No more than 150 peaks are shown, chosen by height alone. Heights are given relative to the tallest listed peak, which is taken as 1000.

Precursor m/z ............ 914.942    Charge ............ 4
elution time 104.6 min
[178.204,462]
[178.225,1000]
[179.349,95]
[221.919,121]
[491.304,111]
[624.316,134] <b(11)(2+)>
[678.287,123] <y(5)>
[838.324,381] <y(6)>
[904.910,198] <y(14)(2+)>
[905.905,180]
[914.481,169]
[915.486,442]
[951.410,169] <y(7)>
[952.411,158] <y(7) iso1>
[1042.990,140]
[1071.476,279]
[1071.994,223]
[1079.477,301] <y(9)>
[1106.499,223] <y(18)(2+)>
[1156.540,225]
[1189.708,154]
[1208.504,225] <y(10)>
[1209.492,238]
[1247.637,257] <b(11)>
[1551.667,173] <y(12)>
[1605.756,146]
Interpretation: GVQYLNEIKDSVVAGFQWATK[+114.0429]EGALC[+57.0215]EENMR - very likely
Chemical formula: C158H246N44O52S2
Share of listed intensity explained: 37%
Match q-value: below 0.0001
Protein match: Elongation factor 2 (EEF2, P13639)
Location: 668-698
Protein's organism: Homo sapiens
Neutral mass: 3655.739 Da
Residues the ladder does not order: G1-S11, A14-Q17, W18-A19, T20-K21, G23-A24, E27-R31

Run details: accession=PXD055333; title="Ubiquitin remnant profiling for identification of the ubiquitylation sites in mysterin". The sample was sourced from Homo sapiens. HEK293T lysates trypsin-digested; K-ε-GG ubiquitin remnant peptides enriched (PTMScan kit); EASY-nLC 1200 C18 120-min gradient; Orbitrap Fusion Lumos DDA, HCD 30%. The protease here was trypsin. These are HCD spectra acquired on Orbitrap Fusion Lumos.